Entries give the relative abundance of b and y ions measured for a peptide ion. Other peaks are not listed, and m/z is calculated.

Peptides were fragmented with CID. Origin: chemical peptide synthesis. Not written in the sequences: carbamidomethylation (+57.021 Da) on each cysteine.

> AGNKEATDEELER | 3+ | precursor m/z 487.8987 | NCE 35
175.119 | 180 (y1); 209.126 | 30 (y3++); 243.109 | 50 (b3);
273.648 | 30 (y4++); 286.145 | 70 (b6++); 304.162 | 470 (y2);
336.669 | 210 (b7++); 338.169 | 90 (y5++); 371.204 | 160 (b4);
394.183 | 380 (b8++); 395.682 | 290 (y6++); 417.246 | 999 (y3);
446.206 | 250 (y7++); 458.704 | 480 (b9++); 481.725 | 10 (y8++);
500.246 | 210 (b5); 523.225 | 320 (b10++); 546.288 | 889 (y4);
571.283 | 400 (b6); 579.767 | 240 (b11++); 610.294 | 20 (y10++);
644.289 | 110 (b12++); 667.315 | 240 (y11++); 672.331 | 300 (b7);
675.331 | 699 (y5); 695.826 | 200 (y12++); 787.358 | 160 (b8);
790.358 | 310 (y6); 891.405 | 40 (y7); 916.401 | 60 (b9);
1045.443 | 40 (b10)

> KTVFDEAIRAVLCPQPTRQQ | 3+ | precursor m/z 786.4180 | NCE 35
427.728 | 70 (y7++); 431.236 | 10 (y3); 476.287 | 10 (b4);
507.743 | 40 (y8++); 530.793 | 10 (b9++); 532.284 | 10 (y4);
566.311 | 30 (b10++); 591.314 | 40 (b5); 613.819 | 10 (y10++);
615.846 | 110 (b11++); 629.337 | 250 (y5); 649.338 | 20 (y11++);
672.388 | 160 (b12++); 720.356 | 30 (b6); 727.388 | 50 (y12++);
752.403 | 300 (b13++); 757.395 | 40 (y6); 800.929 | 20 (b14++);
819.449 | 150 (y14++); 854.448 | 380 (y7); 864.959 | 130 (b15++);
883.970 | 360 (y15++); 904.477 | 20 (b8); 913.485 | 20 (b16++);
941.484 | 270 (y16++); 964.009 | 10 (b17++); 1014.479 | 370 (y8);
1042.059 | 60 (b18++); 1064.552 | 699 (y18++); 1106.089 | 400 (b19++);
1115.076 | 999 (y19++); 1127.563 | 70 (y9); 1226.631 | 10 (y10);
1230.684 | 30 (b11); 1297.668 | 20 (y11); 1343.768 | 40 (b12);
1503.799 | 10 (b13)

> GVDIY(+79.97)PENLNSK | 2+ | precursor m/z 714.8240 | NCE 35
234.145 | 10 (y2); 272.124 | 90 (b3); 348.188 | 30 (y3);
385.208 | 90 (b4); 401.209 | 10 (y7++); 461.272 | 30 (y4);
522.724 | 40 (y8++); 575.315 | 40 (y5); 579.266 | 360 (y9++);
628.238 | 539 (b5); 636.779 | 519 (y10++); 686.313 | 360 (y11++);
725.291 | 10 (b6); 801.410 | 999 (y7); 854.333 | 20 (b7);
968.376 | 30 (b8); 1044.440 | 519 (y8); 1081.460 | 40 (b9);
1157.524 | 60 (y9); 1195.503 | 20 (b10); 1272.551 | 70 (y10);
1282.535 | 40 (b11)

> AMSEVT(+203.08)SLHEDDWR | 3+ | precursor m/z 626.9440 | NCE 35
361.198 | 20 (y2); 681.302 | 10 (y9++); 838.874 | 999 (y12++)

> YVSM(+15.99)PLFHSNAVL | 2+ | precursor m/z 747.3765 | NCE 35
231.170 | 20 (y2); 263.139 | 20 (b2); 302.207 | 10 (y3);
350.171 | 20 (b3); 416.250 | 10 (y4); 496.239 | 10 (b8++);
497.206 | 60 (b4); 499.277 | 20 (y9++); 594.259 | 20 (b5);
596.776 | 30 (b10++); 616.311 | 200 (y11++); 632.295 | 849 (b11++);
640.341 | 140 (y6); 665.845 | 70 (y12++); 681.829 | 999 (b12++);
707.343 | 80 (b6); 787.410 | 50 (y7); 854.412 | 50 (b7);
900.494 | 20 (y8); 991.471 | 50 (b8); 997.547 | 290 (y9);
1078.503 | 20 (b9); 1144.582 | 30 (y10); 1192.546 | 30 (b10);
1231.614 | 90 (y11); 1263.583 | 120 (b11)